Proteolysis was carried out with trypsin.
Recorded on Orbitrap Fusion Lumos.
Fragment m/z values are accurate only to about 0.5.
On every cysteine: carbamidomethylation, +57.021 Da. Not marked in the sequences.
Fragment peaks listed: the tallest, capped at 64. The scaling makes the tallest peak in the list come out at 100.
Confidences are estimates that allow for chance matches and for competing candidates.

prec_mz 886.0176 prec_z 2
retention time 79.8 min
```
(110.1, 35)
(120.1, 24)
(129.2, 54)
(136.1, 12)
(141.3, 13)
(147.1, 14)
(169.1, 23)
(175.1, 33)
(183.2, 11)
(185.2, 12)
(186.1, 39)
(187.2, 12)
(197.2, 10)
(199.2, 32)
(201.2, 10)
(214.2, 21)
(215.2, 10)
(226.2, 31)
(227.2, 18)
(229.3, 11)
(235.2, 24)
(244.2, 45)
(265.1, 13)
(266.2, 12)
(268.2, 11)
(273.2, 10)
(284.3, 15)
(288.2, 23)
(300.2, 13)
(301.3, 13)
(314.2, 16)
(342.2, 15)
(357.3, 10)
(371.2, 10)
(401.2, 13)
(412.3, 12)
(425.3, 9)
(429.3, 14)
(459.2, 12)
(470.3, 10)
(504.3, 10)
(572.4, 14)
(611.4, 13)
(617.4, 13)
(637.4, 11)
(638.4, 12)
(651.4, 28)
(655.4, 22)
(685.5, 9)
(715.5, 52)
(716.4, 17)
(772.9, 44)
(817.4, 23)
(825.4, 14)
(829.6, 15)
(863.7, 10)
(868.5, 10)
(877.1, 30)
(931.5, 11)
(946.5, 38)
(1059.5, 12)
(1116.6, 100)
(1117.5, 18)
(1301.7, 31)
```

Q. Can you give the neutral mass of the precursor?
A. The calculation (m/z − 1.00728) × 2 returns 1770.021 Da.

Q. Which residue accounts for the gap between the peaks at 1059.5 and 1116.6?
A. Observed 57.1, residue mass 57.0, matched to glycine (G).

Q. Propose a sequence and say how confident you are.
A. LLGKGWGINQIAM[+15.9949]LLK (prob. 99%)

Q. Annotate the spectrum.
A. 147.1 (y1); 946.5 (y8); 1059.5 (y9); 1116.6 (y10); 772.9 (y14++); 829.6 (y15++); 284.3 (b3); 412.3 (b4); 655.4 (b6); 825.4 (b8); 129.2 (y1-H2O); 637.4 (b6-H2O); 638.4 (b6-NH3); 199.2 (a2); 877.1 (precursor-H2O++); 1117.5 (y10 M+1)

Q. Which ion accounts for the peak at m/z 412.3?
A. m/z 412.3 is due to b4, that is, the first 4 residues (LLGK), charge 1+.